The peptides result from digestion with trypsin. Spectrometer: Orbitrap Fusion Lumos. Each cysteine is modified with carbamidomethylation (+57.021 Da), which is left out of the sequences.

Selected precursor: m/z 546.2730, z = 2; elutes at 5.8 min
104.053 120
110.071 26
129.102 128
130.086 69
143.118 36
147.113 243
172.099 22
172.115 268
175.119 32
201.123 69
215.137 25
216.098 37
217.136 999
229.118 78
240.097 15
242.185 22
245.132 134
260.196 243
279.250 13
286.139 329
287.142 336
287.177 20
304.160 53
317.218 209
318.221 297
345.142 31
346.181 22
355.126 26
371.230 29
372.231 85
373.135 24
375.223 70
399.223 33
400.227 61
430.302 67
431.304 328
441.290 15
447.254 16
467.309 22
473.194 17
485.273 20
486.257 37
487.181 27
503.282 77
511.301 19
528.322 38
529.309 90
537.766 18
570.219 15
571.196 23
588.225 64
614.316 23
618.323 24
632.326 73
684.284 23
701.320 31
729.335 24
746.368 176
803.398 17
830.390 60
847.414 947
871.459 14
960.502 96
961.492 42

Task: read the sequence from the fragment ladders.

Neutral mass 1090.531 Da (precursor m/z 546.2730, 2+).

y series, read from the C-terminus, starting from water plus a proton (19.018):
y1 147.113: +128.095 = K
y2 260.196: +113.083 = L/I
y3 375.223: +115.027 = D
y4 503.282: +128.059 = Q
y5 632.326: +129.044 = E
y6 746.368: +114.042 = N
y7 847.414: +101.046 = T
y8 960.502: +113.088 = L/I
Final y -> MH+: 131.04 = M

Here is the b series, read from the N-terminus and starting from a proton (1.007):
b2 245.132: +244.125 = a mass that would fit F + P, or L/I + M
b3 346.181: +101.049 = T

Result: MITNEQDLK, 1090.533 Da (calculated). The masses do not tell L from I, so that choice is not read from the ladders.

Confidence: 99%
Ion assignments: y_1 at 147.11 | y_2 at 260.20 | y_3 at 375.22 | y_4 at 503.28 | y_5 at 632.33 | y_6 at 746.37 | y_7 at 847.41 | y_8 at 960.50 | b_2 at 245.13 | b_3 at 346.18 | y_1-18 at 129.10 | y_1-17 at 130.09 | y_2-18 at 242.19 | y_4-18 at 485.27 | y_4-17 at 486.26 | y_5-18 at 614.32 | y_6-17 at 729.34 | y_7-17 at 830.39 | a_2 at 217.14 | int. DL-28 at 201.12 | int. IT at 215.14 | int. TN at 216.10 | int. DL at 229.12 | int. TNE at 345.14 | int. EQD-18 at 355.13 | int. EQD at 373.14 | int. NEQD at 487.18 | imm M at 104.05